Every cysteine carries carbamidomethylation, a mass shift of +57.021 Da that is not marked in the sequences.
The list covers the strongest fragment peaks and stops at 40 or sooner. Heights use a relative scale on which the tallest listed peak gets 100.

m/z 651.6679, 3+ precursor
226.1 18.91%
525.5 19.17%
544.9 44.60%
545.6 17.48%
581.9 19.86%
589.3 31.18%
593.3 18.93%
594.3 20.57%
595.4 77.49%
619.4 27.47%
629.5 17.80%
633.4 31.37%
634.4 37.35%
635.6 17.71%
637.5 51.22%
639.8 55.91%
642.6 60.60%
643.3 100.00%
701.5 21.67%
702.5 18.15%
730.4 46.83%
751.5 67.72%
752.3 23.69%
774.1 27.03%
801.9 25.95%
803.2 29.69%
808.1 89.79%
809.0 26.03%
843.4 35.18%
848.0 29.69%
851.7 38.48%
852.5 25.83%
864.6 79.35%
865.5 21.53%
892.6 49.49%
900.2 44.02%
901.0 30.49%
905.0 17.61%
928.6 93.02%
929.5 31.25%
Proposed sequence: PGALLVESHHDNEFFLK
Confidence: 99%
Modified residues: none
Formula: C90H133N23O26
Calculated monoisotopic mass: 1951.9792 Da
Error: +1.4 ppm
Matched intensity: 34%
Bond coverage: 8 of 16
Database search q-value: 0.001
Measured neutral mass: 1951.982 Da
Order not fixed by the main ion series: V6-E7, S8-H9, H10-F14, F15-K17
What each peak is: 525.5 (y8++), 637.5 (y10++), 751.5 (y12++), 808.1 (y13++), 864.6 (y14++), 900.2 (y15++), 928.6 (y16++), 619.4 (y16+++), 226.1 (b3), 774.1 (b14++)

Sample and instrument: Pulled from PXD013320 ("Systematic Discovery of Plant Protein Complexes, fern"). The sample analysed here came from Ceratopteris richardii. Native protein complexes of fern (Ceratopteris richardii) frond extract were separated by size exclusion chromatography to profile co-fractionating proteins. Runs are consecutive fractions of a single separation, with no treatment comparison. Conditions of this sample: run type: fraction series; material: frond extract; extract: native extract, size exclusion chromatography. Proteolysis was carried out with trypsin. For these measurements the instrument was Orbitrap Fusion. Fragment masses are of low resolution, good to about 0.5 m/z.